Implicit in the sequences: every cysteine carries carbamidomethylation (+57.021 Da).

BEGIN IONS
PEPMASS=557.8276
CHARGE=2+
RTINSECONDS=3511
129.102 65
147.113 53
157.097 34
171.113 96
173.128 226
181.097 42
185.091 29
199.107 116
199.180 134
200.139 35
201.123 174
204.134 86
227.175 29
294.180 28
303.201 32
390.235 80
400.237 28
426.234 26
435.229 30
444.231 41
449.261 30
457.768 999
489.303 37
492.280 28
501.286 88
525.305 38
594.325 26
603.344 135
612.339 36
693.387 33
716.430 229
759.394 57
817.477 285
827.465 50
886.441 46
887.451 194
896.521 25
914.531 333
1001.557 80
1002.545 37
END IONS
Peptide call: ISPTLNVSVGK (near certain, 99%)
PTMs: none | Molecular formula: C49H87N13O16 | Neutral mass: 1113.641 Da | Order taken from the database: none
Ion assignments:
* 129.10 = y1-H2O
* 147.11 = y1
* 157.10 = internal VG
* 171.11 = internal PT-CO
* 173.13 = a2
* 181.10 = internal PT-H2O
* 185.09 = internal SP
* 199.11 = internal PT
* 201.12 = b2
* 204.13 = y2
* 303.20 = y3
* 390.24 = y4
* 400.24 = y8-H2O²⁺
* 426.23 = internal PTLN
* 457.77 = y9²⁺
* 489.30 = y5
* 492.28 = y10-H2O²⁺
* 501.29 = y10²⁺
* 525.31 = internal PTLNV
* 603.34 = y6
* 612.34 = internal PTLNVS
* 716.43 = y7
* 817.48 = y8
* 896.52 = y9-H2O
* 914.53 = y9
* 1001.56 = y10

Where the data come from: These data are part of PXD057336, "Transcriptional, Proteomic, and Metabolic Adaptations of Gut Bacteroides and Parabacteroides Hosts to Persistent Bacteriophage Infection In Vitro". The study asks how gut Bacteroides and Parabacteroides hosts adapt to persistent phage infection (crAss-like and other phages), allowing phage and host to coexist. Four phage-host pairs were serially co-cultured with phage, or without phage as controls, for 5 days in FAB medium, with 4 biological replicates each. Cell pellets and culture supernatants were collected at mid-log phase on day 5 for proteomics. Proteins were digested with trypsin. Instrument: Orbitrap Exploris 480; fragmentation: HCD.